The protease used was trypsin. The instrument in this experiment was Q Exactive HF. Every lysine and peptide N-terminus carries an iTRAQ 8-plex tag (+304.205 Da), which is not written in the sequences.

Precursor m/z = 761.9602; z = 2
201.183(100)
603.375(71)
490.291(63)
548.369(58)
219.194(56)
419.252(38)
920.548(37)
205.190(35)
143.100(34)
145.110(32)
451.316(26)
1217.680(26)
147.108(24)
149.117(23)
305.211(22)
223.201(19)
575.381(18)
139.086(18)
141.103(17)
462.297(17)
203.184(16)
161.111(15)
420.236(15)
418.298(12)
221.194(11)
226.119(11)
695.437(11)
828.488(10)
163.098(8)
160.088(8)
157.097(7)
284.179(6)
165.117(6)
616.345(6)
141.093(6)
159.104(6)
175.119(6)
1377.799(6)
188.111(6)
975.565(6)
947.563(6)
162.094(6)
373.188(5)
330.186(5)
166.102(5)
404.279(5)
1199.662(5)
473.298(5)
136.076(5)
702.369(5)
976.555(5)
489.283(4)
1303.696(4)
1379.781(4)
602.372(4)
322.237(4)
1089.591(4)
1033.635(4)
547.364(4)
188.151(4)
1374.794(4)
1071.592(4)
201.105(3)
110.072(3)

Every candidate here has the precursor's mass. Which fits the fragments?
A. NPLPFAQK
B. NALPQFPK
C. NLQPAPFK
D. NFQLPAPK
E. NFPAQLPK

B fits best. Counting the matched b and y ions gives 2 for A, 10 for B, 4 for C, 4 for D and 4 for E.

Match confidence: 99%
Identified fragments: 305.211 tag ion, 373.188 internal-PQF, 419.252 b1, 451.316 y1, 462.297 a2, 490.291 b2, 548.369 y2, 575.381 a3, 603.375 b3, 695.437 y3, 828.488 b5, 920.548 y5, 947.563 a6, 975.565 b6, 1033.635 y6